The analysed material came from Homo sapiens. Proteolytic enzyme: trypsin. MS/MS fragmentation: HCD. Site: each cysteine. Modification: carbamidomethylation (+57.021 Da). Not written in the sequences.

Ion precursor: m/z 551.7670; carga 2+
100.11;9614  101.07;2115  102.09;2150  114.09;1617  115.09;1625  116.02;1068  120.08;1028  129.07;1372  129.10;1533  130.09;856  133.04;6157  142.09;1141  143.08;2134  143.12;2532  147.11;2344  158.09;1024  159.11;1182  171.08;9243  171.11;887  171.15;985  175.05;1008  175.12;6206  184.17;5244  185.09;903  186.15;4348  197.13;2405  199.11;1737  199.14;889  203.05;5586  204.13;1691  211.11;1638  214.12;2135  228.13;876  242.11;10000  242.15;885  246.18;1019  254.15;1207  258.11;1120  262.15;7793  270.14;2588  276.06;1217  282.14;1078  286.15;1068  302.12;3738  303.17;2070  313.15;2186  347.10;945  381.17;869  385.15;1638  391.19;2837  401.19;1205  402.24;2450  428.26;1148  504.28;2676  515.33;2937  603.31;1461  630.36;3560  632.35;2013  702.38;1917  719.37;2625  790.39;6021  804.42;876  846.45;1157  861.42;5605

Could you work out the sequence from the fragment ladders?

From precursor m/z 551.7670 and charge 2+, the neutral mass comes to 1101.519 Da.

y ladder from the C-terminus, baseline water + proton = 19.018:
y1 175.12: +156.10 = R
y2 303.17: +128.05 = Q
y3 402.24: +99.07 = V
y4 515.33: +113.09 = L/I
y5 630.36: +115.03 = D
y6 790.39: +160.03 = C(+57.02)
y7 861.42: +71.03 = A
Delta (MH+ - last y): 241.11 = residues left unassigned

Beginning at a proton (1.007), read the b ions from the N-terminus:
b ion 171.08: +170.07 = residues left unassigned
b ion 242.11: +71.03 = A
b ion 313.15: +71.04 = A

So far the sequence reads [170.07 Da]AACDLVQR, with masses in place of the unread parts. L is written for L/I.

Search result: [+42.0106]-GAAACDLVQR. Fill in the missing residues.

[+42.0106]-GA accounts for the 170.07 gap (calc. 170.069).
The peptide's calculated mass is 1101.524 Da.

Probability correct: 99%
Fragment assignments: 242.11 (b3); 171.08 (b2); 175.12 (y1); 133.04 (C(cam) immonium); 790.39 (y6); 861.42 (y7); 630.36 (y5); 515.33 (y4); 402.24 (y3); 313.15 (b4); 214.12 (a3); 143.08 (a2); 101.07 (Q immonium); 303.17 (y2); 286.15 (y2-NH3); 158.09 (y1-NH3); 347.10 (int. ACD)